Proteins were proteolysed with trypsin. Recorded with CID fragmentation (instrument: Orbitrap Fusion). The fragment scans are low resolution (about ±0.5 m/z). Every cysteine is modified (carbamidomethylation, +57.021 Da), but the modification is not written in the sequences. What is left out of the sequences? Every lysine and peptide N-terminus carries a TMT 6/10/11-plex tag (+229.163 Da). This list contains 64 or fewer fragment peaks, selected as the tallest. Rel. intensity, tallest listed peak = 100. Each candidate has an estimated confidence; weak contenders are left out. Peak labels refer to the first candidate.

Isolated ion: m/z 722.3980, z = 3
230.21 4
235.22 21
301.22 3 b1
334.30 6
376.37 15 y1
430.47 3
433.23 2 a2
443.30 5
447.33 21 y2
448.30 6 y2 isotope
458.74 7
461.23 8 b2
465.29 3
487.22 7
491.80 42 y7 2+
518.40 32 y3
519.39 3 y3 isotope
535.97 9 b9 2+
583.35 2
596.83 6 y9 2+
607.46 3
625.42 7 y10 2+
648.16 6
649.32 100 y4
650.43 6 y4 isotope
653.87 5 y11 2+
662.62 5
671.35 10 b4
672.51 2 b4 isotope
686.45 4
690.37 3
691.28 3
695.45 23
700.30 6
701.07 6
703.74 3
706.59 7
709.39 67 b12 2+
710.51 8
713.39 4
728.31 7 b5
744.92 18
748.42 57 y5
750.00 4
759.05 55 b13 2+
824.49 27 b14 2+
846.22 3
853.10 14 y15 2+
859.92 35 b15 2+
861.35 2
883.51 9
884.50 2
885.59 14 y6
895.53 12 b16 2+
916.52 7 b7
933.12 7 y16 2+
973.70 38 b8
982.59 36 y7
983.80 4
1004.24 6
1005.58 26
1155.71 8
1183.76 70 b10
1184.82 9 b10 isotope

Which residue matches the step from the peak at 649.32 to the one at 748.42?
A difference of 99.10 is observed; it matches valine (V), residue mass 99.07.

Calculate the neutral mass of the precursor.
A neutral mass of 2164.172 Da follows from (m/z − 1.00728) × 3.

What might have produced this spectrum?
ACPIGMGGPLPHVMAAK (almost certain, 99%)

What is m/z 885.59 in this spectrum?
What appears at m/z 885.59 is y6, namely the last 6 residues (HVMAAK), charge 1+.

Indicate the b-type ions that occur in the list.
b1, b2, b4, b5, b7, b8, b9, b10, b12, b13, b14, b15 and b16.

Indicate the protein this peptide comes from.
Serine hydroxymethyltransferase (PAPYR_5925, A0ABQ8UKY6), residues 334 to 350.